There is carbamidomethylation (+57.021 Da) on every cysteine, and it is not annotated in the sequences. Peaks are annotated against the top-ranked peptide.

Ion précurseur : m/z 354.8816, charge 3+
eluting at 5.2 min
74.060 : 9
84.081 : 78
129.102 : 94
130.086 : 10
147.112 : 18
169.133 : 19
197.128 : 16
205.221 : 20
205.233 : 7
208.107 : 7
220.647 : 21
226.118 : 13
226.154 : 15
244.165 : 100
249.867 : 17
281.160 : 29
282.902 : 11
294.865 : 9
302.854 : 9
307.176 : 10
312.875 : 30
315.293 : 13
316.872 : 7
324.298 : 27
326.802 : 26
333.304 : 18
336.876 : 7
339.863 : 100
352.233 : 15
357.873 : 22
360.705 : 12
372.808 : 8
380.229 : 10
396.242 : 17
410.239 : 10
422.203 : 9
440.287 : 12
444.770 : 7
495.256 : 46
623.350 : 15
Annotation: nothing assigned
ID: no confident match

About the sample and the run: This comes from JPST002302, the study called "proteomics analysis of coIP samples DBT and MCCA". The sample originates from Mus musculus. Sample details: treatment: IgG control pull-down. The protease here was trypsin. How were the spectra acquired? On Q Exactive, using HCD.